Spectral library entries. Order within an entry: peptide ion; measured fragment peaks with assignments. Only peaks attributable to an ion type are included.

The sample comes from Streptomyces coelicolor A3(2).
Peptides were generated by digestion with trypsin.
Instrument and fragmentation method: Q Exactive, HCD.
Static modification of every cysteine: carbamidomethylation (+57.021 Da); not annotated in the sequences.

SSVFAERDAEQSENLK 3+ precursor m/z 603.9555
101.0705 7 imm. Q
102.0546 33 imm. E
120.0798 53 imm. F
129.1012 100 y1-H2O
130.0854 40 y1-NH3
147.0751 30 a2
147.1111 35 y1
157.0597 12 b2-H2O
175.0699 26 b2
256.1272 33 b3-H2O
260.1948 17 y2
357.2124 6 y3-NH3
374.2392 6 y3
504.2545 5 internal FAER
508.7219 7 y9-NH3(2+)
695.3275 30 y12(2+)
695.8287 31 y12(2+) M+1
701.3409 5 y6-NH3
718.3713 6 y6
768.8617 33 y13(2+)
918.4368 5 y8
Confidence: 99%

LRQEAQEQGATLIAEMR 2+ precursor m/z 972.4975
112.0866 9 imm. R-NH3
157.1072 4 y1-H2O
158.0912 18 y1-NH3
175.1176 100 y1
215.1379 7 internal TL
230.1132 7 internal GAT
240.0958 4 internal QE-H2O
253.1636 30 b2-NH3
258.1064 6 internal QE
270.1913 13 b2
289.1285 14 y2-NH3
306.1566 63 y2
329.1438 7 internal QEA
489.2092 6 y4-NH3
499.2985 6 a4
506.2386 13 y4
527.2905 18 b4
597.7939 10 b11-H2O(2+)
619.3183 7 y5
732.4068 6 y6
855.4279 12 b7
955.4924 16 a8
961.5035 11 y9
963.4921 11 parent-H2O(2+)
963.9810 17 parent-NH3(2+)
983.4865 7 b8
1089.5638 13 y10
1212.5891 4 b11
1325.6615 6 b12
1417.6897 10 y13
1638.8418 15 b15
Confidence: 99%